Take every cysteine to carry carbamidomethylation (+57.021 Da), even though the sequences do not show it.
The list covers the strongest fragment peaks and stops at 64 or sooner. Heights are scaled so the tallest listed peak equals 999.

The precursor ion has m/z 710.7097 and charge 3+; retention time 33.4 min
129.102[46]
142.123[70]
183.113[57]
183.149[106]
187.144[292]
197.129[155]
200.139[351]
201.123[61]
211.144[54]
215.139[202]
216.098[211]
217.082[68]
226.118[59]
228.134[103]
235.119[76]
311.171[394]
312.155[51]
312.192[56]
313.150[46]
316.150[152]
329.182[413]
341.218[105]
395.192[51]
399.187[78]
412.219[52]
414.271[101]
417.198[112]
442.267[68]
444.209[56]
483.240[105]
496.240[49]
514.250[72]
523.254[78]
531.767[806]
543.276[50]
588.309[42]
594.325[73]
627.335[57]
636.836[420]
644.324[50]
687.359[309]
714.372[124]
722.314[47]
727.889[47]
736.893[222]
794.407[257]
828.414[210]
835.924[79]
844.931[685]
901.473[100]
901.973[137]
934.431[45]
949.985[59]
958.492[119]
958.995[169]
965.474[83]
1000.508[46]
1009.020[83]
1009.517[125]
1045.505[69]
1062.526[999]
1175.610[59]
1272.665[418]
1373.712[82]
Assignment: ITNITDVTPIPHNGCRPPK - 99%
Mods: only the fixed ones
Molecular formula: C92H152N28O28S
Calculated mass: 2129.1052 Da
Precursor mass error: +1.0 ppm
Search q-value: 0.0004
From protein: Small ribosomal subunit protein uS11 (rpsK, P0A7S1)
Protein's organism: Escherichia coli
Residues whose order the peaks leave open: G14-R16, P17-K19
Matched peaks:
129.102[46] "y1-H2O"
142.123[70] "?"
183.113[57] "int. VT-H2O"
183.149[106] "int. PI-CO"
187.144[292] "a2"
197.129[155] "b2-H2O"
200.139[351] "int. NI-CO"
201.123[61] "int. VT"
211.144[54] "int. PI"
215.139[202] "b2"
216.098[211] "int. TN"
217.082[68] "int. TD"
226.118[59] "?"
228.134[103] "int. NI"
235.119[76] "int. PH"
311.171[394] "b3-H2O"
312.155[51] "b3-NH3"
312.192[56] "int. TPI"
313.150[46] "?"
316.150[152] "int. TDV"
329.182[413] "b3"
341.218[105] "y3"
395.192[51] "?"
399.187[78] "?"
412.219[52] "?"
414.271[101] "a4"
417.198[112] "int. TDVT"
442.267[68] "b4"
444.209[56] "int. NITD"
483.240[105] "y8^2"
496.240[49] "?"
514.250[72] "?"
523.254[78] "y9-NH3^2"
531.767[806] "y9^2"
543.276[50] "?"
588.309[42] "y10^2"
594.325[73] "?"
627.335[57] "?"
636.836[420] "y11^2"
644.324[50] "?"
687.359[309] "y12^2"
714.372[124] "y6"
722.314[47] "int. PHNGCR"
727.889[47] "y13-H2O^2"
736.893[222] "y13^2"
794.407[257] "y14^2"
828.414[210] "y7"
835.924[79] "y15-H2O^2"
844.931[685] "y15^2"
901.473[100] "y16^2"
901.973[137] "y16^2 isotope"
934.431[45] "?"
949.985[59] "y17-NH3^2"
958.492[119] "y17^2"
958.995[169] "y17^2 isotope"
965.474[83] "y8"
1000.508[46] "y18-NH3^2"
1009.020[83] "y18^2"
1009.517[125] "y18^2 isotope"
1045.505[69] "y9-NH3"
1062.526[999] "y9"
1175.610[59] "y10"
1272.665[418] "y11"
1373.712[82] "y12"

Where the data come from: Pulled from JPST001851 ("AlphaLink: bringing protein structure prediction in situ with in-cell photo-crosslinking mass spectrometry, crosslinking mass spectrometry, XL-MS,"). Sampled organism(s): Escherichia coli. The sample: run type: fraction series; strain: K12; material: cells; treatment: photo-leucine labelling and in-cell UV crosslinking; dose: 0.75 mM photo-leucine; time: 22 h growth; medium: M9 minimal medium with 0.2% glucose; extract: membrane fraction, crosslinked peptides enriched by SCX and SEC; fraction: SCX20_SEC10. The digestion used trypsin. Analysis was carried out on Orbitrap Fusion Lumos.